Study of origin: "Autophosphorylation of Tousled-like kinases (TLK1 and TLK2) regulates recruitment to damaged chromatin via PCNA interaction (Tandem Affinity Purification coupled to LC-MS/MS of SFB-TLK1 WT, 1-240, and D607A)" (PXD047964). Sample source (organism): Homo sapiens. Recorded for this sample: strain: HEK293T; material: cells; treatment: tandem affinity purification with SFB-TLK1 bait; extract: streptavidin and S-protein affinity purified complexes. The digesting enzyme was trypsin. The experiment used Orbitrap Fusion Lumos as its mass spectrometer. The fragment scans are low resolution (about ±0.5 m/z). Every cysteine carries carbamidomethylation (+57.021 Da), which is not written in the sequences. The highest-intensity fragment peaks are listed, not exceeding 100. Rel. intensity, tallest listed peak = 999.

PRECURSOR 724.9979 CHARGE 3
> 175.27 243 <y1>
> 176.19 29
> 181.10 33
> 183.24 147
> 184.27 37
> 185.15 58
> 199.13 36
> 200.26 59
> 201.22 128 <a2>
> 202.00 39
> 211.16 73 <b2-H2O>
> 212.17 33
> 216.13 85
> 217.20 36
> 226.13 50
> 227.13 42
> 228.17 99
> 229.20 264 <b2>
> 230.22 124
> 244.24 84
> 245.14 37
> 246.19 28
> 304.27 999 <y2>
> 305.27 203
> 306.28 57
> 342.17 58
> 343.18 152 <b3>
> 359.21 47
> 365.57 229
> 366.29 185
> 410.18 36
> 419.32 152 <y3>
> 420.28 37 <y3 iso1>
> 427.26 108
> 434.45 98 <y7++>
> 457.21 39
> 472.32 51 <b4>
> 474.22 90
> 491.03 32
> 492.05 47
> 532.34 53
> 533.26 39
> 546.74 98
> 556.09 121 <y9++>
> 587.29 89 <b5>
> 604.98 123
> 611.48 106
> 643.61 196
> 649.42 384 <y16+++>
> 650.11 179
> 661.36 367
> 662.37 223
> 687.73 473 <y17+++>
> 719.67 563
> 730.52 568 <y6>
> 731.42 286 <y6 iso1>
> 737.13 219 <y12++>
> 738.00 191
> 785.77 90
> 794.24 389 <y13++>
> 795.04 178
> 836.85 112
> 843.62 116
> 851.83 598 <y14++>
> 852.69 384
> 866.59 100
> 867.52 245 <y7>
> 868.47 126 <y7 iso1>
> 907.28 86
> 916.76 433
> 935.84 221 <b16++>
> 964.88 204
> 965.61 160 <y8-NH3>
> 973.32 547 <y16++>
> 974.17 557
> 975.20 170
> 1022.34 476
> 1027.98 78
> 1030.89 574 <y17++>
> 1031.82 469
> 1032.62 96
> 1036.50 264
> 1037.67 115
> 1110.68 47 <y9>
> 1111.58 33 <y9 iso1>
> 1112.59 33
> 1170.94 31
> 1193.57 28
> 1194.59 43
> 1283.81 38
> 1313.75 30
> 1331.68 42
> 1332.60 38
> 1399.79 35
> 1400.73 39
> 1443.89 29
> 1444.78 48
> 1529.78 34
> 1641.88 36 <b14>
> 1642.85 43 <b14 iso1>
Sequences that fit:
1. IN(deam)NEDNSQFKDHPTLN(deam)ER [0.50]
2. INN(deam)EDNSQFKDHPTLN(deam)ER [0.25]
3. INNEDN(deam)SQFKDHPTLN(deam)ER [0.10]
Positional isomers that this scan does not fully resolve.
Protein match: Serine/threonine-protein kinase tousled-like 1 (TLK1, Q9UKI8)
Protein positions: 438-455
Taxon: Homo sapiens
Precursor neutral mass: 2171.972 Da